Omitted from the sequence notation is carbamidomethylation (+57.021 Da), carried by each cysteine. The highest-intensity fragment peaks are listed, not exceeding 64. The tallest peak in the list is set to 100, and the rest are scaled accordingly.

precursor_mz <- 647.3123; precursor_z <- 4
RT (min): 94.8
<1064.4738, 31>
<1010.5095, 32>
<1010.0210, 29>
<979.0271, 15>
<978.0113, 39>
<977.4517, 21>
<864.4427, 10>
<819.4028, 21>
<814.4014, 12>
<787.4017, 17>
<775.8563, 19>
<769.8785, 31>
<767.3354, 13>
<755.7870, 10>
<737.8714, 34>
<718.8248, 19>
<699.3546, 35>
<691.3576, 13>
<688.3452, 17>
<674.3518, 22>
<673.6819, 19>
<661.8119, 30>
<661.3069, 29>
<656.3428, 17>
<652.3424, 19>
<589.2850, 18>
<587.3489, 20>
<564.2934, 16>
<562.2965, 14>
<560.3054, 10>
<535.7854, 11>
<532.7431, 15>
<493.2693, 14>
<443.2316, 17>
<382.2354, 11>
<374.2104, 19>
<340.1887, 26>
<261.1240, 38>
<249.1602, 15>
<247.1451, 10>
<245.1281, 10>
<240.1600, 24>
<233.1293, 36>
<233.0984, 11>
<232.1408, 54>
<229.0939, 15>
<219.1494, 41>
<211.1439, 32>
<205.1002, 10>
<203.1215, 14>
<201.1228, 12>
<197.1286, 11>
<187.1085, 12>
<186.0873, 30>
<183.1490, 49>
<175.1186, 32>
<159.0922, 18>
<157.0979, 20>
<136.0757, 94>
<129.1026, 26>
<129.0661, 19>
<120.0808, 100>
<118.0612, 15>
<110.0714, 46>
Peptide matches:
  VFPYISVMVNN[Deamidated]GSLSYDHSKDGR (95%)
Modifications: deamidation on N11
Theoretical neutral mass: 2585.2220 Da
Share of listed intensity explained: 43%
Bond coverage: 12 of 22
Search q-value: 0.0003
Source protein: Vesicular integral-membrane protein VIP36 (LMAN2, Q12907)
Protein's organism: Homo sapiens
Residues the ladder does not order: V1-F2, P3-V9, G12-S13, Y16-D17, K20-D21
Marked peaks:
<1064.4738, 31> "y9"
<1010.5095, 32> "?"
<1010.0210, 29> "?"
<979.0271, 15> "?"
<978.0113, 39> "?"
<977.4517, 21> "y8"
<864.4427, 10> "?"
<819.4028, 21> "?"
<814.4014, 12> "?"
<787.4017, 17> "?"
<775.8563, 19> "y14(2+)"
<769.8785, 31> "?"
<767.3354, 13> "y14-NH3(2+)"
<755.7870, 10> "?"
<737.8714, 34> "?"
<718.8248, 19> "y13(2+)"
<699.3546, 35> "y6"
<691.3576, 13> "?"
<688.3452, 17> "?"
<674.3518, 22> "?"
<673.6819, 19> "?"
<661.8119, 30> "y12(2+) M+1"
<661.3069, 29> "y12(2+)"
<656.3428, 17> "?"
<652.3424, 19> "?"
<589.2850, 18> "y10(2+)"
<587.3489, 20> "?"
<564.2934, 16> "?"
<562.2965, 14> "y5"
<560.3054, 10> "internal PYISV"
<535.7854, 11> "?"
<532.7431, 15> "y9(2+)"
<493.2693, 14> "?"
<443.2316, 17> "?"
<382.2354, 11> "?"
<374.2104, 19> "internal PYI"
<340.1887, 26> "?"
<261.1240, 38> "?"
<249.1602, 15> "?"
<247.1451, 10> "b2"
<245.1281, 10> "?"
<240.1600, 24> "?"
<233.1293, 36> "?"
<233.0984, 11> "?"
<232.1408, 54> "y2"
<229.0939, 15> "?"
<219.1494, 41> "a2"
<211.1439, 32> "?"
<205.1002, 10> "?"
<203.1215, 14> "?"
<201.1228, 12> "?"
<197.1286, 11> "?"
<187.1085, 12> "?"
<186.0873, 30> "?"
<183.1490, 49> "?"
<175.1186, 32> "y1"
<159.0922, 18> "y4(3+)"
<157.0979, 20> "?"
<136.0757, 94> "immonium Y"
<129.1026, 26> "?"
<129.0661, 19> "?"
<120.0808, 100> "immonium F"
<118.0612, 15> "?"
<110.0714, 46> "immonium H"

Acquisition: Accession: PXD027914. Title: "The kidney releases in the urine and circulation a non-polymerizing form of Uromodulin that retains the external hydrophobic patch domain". Sampled organism(s): Homo sapiens. Recorded for this sample: material: urine; method: Orbitrap Exploris 480, FAIMS 3 compensation voltages, 180 min gradient. The proteins were cleaved with trypsin. Spectra were acquired by HCD fragmentation.